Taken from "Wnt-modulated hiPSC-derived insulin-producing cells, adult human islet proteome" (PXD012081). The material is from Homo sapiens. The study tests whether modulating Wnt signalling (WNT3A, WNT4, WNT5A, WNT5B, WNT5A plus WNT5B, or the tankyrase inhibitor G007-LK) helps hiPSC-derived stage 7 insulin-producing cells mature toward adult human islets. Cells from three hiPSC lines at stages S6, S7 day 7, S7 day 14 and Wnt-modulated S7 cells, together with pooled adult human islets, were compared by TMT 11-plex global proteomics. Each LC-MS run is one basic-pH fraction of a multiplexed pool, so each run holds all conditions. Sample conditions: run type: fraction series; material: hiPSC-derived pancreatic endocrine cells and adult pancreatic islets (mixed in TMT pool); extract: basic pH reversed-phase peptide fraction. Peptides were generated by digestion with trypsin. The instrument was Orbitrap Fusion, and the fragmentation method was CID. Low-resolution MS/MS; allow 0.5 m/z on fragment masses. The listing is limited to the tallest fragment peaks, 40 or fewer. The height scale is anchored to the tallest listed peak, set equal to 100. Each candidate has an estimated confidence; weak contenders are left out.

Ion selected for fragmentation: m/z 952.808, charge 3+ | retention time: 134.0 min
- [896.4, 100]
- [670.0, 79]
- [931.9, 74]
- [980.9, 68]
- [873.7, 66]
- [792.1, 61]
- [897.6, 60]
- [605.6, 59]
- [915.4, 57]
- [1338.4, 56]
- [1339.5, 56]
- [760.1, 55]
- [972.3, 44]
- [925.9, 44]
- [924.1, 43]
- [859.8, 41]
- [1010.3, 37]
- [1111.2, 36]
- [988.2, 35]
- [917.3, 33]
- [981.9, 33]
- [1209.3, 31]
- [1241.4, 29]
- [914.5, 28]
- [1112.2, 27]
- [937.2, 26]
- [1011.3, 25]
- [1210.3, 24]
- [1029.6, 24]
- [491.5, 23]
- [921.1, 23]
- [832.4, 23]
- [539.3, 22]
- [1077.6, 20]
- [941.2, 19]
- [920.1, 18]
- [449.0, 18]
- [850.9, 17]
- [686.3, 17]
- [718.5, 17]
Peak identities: 539.3 -> y2, 686.3 -> y3, 896.4 -> y5, 449.0 -> y5^2+, 1010.3 -> y6, 1111.2 -> y7, 760.1 -> y10^2+, 491.5 -> b6^2+, 1209.3 -> b8, 1338.4 -> b9, 670.0 -> b9^2+, 718.5 -> b10^2+, 792.1 -> b11^2+, 873.7 -> b12^2+, 924.1 -> b13^2+, 980.9 -> b14^2+, 1029.6 -> b15^2+, 1011.3 -> y6 13C, 1112.2 -> y7 13C, 1210.3 -> b8 13C, 1339.5 -> b9 13C
Best match: (+229.16)-QWGHNELDEPFYTNPIM(+15.99)YK(+229.16)
Assignment confidence: 0.99
Elemental formula: C126[13C]8H192N28[15N]2O37S | Calculated monoisotopic mass: 2855.3994 Da | Bond coverage: 11 of 18 | Organism: Homo sapiens | Residues the ladder does not order: Q1-E6, L7-D8, Y18-K19